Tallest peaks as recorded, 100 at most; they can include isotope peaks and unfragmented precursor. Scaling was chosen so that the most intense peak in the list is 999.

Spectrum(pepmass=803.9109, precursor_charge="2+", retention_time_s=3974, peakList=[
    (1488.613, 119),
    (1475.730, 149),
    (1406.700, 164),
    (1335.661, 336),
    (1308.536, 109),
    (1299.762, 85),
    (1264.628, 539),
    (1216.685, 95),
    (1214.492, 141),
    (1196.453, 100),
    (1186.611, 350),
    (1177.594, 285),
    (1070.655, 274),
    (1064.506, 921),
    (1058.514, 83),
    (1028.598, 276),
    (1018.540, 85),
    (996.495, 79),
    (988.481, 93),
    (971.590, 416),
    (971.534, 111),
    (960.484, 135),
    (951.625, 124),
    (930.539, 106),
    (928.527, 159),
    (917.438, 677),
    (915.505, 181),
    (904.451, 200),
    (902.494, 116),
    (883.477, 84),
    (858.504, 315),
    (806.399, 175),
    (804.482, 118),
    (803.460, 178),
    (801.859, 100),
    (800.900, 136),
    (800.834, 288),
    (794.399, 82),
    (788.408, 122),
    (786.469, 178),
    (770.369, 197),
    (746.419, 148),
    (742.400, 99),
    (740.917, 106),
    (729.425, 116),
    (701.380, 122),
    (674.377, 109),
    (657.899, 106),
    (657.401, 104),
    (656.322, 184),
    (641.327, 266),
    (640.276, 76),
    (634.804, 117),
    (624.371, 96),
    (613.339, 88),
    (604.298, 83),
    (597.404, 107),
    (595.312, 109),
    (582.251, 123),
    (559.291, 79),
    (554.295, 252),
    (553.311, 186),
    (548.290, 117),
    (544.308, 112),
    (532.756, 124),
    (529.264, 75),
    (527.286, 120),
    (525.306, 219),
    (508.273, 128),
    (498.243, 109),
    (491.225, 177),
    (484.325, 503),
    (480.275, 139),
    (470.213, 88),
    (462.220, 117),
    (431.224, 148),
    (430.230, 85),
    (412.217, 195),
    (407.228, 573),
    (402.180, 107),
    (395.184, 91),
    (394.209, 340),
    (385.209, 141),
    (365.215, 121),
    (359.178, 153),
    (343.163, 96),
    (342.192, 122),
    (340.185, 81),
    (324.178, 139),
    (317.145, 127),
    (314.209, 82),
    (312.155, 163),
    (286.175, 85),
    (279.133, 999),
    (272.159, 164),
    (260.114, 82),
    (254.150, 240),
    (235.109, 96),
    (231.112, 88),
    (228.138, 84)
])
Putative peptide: ISAASIFFESFPYK
Confidence: confident
PTMs: none; Formula: C79H111N15O21; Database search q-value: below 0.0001; Residues the ladder does not order: I1-S2, P12-K14
Interpreted peaks: 254.150 = b3-18, 272.159 = b3, 317.145 = internal-SAAS, 407.228 = y3, 412.217 = b5-18, 430.230 = b5, 525.306 = b6-18, 532.756 = y8^2+, 554.295 = y4, 641.327 = y5, 770.369 = y6, 917.438 = y7, 1064.506 = y8, 1177.594 = y9, 1264.628 = y10, 1335.661 = y11, 1406.700 = y12

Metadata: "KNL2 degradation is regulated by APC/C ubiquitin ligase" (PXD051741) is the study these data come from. Sample: Arabidopsis thaliana. Enzyme used for proteolysis: trypsin. Spectrometer: maXis.